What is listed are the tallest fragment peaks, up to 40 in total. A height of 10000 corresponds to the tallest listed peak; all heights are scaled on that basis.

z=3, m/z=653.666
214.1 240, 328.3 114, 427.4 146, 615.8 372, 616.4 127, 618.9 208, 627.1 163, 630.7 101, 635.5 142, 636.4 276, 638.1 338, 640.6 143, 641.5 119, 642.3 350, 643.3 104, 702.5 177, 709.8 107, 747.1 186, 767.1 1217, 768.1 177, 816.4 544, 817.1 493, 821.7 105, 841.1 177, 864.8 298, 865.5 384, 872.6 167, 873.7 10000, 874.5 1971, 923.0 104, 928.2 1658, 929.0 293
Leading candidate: NVNVEQAFLVLAHMMDK (90%)
Calculated mass: 1957.9754 Da
Bond coverage: 4 of 16
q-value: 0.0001
Stretches of unproven order: E5-K17
Fragment annotation: 214.1 (b2); 615.8 (y16 3+); 767.1 (y13 2+); 816.4 (y14 2+); 873.7 (y15 2+)

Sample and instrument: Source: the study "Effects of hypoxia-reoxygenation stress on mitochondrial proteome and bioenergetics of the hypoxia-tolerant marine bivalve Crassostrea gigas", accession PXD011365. Taxon: Magallana gigas. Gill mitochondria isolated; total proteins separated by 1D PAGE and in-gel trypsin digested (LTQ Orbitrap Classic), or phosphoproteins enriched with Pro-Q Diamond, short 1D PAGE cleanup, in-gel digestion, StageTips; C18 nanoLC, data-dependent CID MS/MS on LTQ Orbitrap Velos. The sample: material: gill mitochondria; extract: phosphoprotein-enriched mitochondrial proteins. The protease used was trypsin. Fragments were measured at unit resolution, so match them within 0.5 m/z.